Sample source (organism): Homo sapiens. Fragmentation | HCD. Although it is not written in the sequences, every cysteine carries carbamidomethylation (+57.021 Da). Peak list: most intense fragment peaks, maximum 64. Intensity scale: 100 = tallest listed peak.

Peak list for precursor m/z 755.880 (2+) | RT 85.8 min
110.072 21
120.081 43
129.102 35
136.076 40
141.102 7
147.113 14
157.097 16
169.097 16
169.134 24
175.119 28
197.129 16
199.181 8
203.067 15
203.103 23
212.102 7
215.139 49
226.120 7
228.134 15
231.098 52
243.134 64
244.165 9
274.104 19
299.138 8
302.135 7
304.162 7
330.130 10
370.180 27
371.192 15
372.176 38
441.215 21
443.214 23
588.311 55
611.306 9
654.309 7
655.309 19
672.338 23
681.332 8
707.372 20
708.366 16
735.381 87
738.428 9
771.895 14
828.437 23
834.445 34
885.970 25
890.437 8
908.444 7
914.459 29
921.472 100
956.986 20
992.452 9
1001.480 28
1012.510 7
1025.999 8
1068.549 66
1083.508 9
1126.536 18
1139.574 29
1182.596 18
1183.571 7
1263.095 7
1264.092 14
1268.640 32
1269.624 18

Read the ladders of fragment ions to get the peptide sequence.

The precursor ion at m/z 755.880 carries charge 2+, so its neutral mass is 1509.745 Da.

y ladder from the C-terminus, baseline water + proton = 19.018:
y1 175.119: +156.101 = R
y2 304.162: +129.043 = E
y? 588.311: +284.149 = possibly Q + R (order not shown)
y? 735.381: +147.070 = F
y? 834.445: +99.064 = V
y? 921.472: +87.027 = S
y? 1068.549: +147.077 = F
y? 1139.574: +71.025 = A
Last y ion to MH+: 371.18 = an open gap

Series: b; read from: N-terminus; start: a proton (1.007):
b2 243.134: +242.127 = possibly E + L/I, or K + N (order not shown)
b3 372.176: +129.042 = E
b4 443.214: +71.038 = A

Together the steps give [242.127 Da]EAFSVF[284.149 Da]ER, with each open stretch written as its mass.

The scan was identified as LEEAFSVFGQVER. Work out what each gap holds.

- LE: calculated 242.127, observed 242.127
- GQV: calculated 284.148, observed 284.149
Its calculated mass is 1509.746 Da, and the precursor gives 1509.745.

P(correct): 0.99
Peaks accounted for: y8 (921.472), y6 (735.381), y9 (1068.549), b2 (243.134), y5 (588.311), a2 (215.139), imm. F (120.081), b3 (372.176), y7 (834.445), y11 (1268.640), y10 (1139.574), y1 (175.119), b4 (443.214), internal QV (228.134), internal EEA (330.130), y2 (304.162)